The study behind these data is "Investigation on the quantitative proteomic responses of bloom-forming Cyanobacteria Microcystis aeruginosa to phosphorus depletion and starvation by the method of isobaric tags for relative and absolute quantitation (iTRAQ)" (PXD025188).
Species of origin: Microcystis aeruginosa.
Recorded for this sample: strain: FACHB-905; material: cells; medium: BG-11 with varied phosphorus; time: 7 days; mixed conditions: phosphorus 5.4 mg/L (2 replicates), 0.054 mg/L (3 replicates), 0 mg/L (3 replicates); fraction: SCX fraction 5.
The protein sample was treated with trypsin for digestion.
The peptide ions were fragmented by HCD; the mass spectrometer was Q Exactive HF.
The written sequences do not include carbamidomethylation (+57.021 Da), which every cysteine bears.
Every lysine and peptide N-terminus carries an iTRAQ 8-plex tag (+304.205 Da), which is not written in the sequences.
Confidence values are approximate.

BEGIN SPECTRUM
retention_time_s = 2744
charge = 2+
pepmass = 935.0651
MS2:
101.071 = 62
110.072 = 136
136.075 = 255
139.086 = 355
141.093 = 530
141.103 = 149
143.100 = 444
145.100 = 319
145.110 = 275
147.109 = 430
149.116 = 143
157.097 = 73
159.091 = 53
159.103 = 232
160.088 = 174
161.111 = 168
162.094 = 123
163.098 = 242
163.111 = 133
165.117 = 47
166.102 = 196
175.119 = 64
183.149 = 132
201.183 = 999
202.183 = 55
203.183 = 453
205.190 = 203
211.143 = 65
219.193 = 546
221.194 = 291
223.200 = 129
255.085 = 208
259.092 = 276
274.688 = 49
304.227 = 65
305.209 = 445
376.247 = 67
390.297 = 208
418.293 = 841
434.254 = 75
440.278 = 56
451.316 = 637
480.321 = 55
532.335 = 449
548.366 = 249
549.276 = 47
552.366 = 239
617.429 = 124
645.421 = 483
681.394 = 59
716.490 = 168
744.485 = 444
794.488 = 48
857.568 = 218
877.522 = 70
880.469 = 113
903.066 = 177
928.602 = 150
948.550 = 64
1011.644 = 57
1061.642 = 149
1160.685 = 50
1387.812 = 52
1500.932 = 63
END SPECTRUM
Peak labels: {"b1": 418.29, "y1": 451.32, "b3": 645.42, "b2": 532.34, "tag ion": 305.21, "b4": 744.49, "y2": 552.37, "b5": 857.57, "a1": 390.30, "parent-CH4SO²⁺": 903.07, "a4": 716.49, "b6": 928.60, "y7-CH4SO": 1061.64, "a3": 617.43, "y5-CH4SO": 877.52, "y3": 681.39, "b7-CH4SO": 1011.64, "y4": 794.49}
Best candidate: INLVLAM(+15.99)LETK - secure
Molecular formula: C70[13C]14H149N19[15N]2O23S; Calculated monoisotopic mass: 1868.1266 Da; Intensity explained: 36%; Residues whose order the peaks leave open: none